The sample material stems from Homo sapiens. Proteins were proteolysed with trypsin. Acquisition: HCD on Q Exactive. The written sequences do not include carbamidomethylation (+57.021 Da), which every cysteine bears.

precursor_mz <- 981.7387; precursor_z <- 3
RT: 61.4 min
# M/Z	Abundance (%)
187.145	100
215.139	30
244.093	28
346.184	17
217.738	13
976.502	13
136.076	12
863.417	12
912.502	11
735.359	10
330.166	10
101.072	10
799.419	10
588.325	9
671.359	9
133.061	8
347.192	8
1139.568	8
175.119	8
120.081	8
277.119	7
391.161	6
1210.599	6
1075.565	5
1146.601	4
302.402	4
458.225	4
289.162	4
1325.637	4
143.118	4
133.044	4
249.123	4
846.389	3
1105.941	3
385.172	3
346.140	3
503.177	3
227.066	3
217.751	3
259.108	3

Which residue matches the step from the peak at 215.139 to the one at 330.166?
Gap of 115.027 observed, consistent with residue mass 115.027 for aspartate (D).

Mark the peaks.
y1 +R = 175.119, y2 +N = 289.162, y3 +G = 346.184, y4 +K(gg) = 588.325, y5 +M(ox) = 735.359, y6 +Q = 863.417, y7 +L = 976.502, y8 +Y = 1139.568, y9 +A = 1210.599, y10 +D = 1325.637, b2 +TI = 215.139, b3 +D = 330.166, b4 +Q = 458.225, y5-64 = 671.359, y6-64 = 799.419, y6-17 = 846.389, y7-64 = 912.502, y8-64 = 1075.565, y9-64 = 1146.601, a2 = 187.145, int. DQ = 244.093, int. FE-28 = 249.123, int. FE-18 = 259.108, int. FE = 277.119, int. DQF = 391.161, Imm-Q = 101.072, Imm-F = 120.081, Imm-C(cam) = 133.044, Imm-Y = 136.076

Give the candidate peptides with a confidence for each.
TIDQFEYDGCDNCDAYLQM(ox)K(gg)GNR
Estimated confidence: 99%

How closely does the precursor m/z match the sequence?
The error is +1.3 ppm relative to the theoretical m/z of 981.7375.

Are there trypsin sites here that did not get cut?
Missed cleavages: none.

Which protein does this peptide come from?
Transcription elongation factor SPT4 (SUPT4H1, P63272), residues 24 to 46.